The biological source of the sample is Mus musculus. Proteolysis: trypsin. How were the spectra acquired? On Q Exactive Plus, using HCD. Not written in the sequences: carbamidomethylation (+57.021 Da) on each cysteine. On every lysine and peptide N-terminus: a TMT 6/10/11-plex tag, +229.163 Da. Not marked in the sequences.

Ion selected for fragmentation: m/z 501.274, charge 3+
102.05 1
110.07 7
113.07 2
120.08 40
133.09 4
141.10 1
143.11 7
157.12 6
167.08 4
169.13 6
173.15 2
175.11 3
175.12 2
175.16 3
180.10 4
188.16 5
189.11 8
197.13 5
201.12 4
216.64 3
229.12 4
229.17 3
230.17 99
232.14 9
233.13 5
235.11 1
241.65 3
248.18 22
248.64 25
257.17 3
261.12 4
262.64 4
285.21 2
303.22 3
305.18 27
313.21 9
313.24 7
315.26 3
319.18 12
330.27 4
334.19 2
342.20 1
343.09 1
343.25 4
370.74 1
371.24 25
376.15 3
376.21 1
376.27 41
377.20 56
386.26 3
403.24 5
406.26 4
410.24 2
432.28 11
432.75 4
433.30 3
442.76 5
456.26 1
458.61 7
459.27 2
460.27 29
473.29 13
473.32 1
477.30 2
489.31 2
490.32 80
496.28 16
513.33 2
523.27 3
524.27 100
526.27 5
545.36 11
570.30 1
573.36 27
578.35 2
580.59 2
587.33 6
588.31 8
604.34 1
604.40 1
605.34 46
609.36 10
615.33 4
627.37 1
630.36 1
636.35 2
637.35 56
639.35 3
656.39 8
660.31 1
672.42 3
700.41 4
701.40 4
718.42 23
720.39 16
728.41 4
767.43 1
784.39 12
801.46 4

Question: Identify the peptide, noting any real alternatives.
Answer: M(+15.99)FLM(+15.99)LDNK
Confidence in the match: firm
Other candidates: none

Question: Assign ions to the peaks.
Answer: 120.08: imm. F | 201.12: LD-CO internal | 229.12: LD internal | 230.17: whole tag | 233.13: LM(+15.99)-CO internal | 261.12: LM(+15.99) internal | 376.15: M(+15.99)LD internal | 376.27: y1 | 377.20: b1 | 460.27: b2-CH4SO | 473.29: y2-NH3 | 490.32: y2 | 496.28: a2 | 524.27: b2 | 573.36: b3-CH4SO | 587.33: y3-H2O | 588.31: y3-NH3 | 605.34: y3 | 609.36: a3 | 637.35: b3 | 700.41: y4-H2O | 701.40: y4-NH3 | 718.42: y4 | 720.39: b4-CH4SO | 784.39: b4 | 801.46: y5-CH4SO

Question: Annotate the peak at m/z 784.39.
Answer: Ion: b4. m/z: 784.39. Corresponds to the first 4 residues (MFLM), charge 1+.

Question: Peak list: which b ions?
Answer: b1, b2, b3 and b4.

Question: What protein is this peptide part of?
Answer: Signal transducer and activator of transcription 1 (Stat1, P42225), residues 202 to 209.

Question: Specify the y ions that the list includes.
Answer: y1, y2, y3 and y4.